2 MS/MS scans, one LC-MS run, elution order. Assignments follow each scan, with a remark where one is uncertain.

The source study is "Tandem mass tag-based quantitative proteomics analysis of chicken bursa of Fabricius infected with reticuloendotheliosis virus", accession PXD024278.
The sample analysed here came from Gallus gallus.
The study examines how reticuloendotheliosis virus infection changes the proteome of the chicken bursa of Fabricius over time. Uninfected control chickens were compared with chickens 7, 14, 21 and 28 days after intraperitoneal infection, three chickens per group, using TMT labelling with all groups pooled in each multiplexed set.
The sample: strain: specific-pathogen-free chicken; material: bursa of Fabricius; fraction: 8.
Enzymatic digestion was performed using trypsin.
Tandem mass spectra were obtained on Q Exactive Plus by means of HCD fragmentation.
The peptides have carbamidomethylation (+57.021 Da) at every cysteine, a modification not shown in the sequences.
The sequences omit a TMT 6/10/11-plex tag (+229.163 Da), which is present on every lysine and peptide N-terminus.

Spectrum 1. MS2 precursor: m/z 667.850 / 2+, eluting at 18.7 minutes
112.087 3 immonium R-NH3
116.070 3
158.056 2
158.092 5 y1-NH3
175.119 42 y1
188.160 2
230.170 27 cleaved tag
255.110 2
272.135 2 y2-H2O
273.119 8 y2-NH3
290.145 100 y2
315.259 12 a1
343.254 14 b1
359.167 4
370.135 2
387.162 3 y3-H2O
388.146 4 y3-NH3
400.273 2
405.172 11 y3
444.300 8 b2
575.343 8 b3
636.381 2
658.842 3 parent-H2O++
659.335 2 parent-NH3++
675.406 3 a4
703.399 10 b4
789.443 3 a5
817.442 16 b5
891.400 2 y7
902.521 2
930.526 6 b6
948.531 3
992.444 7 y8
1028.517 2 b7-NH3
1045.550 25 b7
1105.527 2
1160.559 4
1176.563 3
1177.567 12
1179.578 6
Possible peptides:
1) LTMQNLN(deam)DR | 50%
2) ITMQNLN(deam)DR | 50%
Mass alone cannot separate the I and L versions.
Neutral mass: 1333.685 Da

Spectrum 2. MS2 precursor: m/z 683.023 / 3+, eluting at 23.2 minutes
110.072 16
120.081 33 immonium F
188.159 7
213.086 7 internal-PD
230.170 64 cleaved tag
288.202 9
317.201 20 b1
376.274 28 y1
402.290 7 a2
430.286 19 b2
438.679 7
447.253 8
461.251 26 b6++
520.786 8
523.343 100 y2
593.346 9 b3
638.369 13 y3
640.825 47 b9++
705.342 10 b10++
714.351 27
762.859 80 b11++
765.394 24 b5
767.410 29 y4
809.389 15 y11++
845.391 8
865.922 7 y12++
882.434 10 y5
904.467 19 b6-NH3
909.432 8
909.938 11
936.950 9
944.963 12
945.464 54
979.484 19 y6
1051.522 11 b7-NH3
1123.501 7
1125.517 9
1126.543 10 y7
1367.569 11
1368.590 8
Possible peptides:
1) SIYGDRFPDEN(deam)FK | 99%
Share of listed intensity explained: 73% | Neutral mass: 2046.047 Da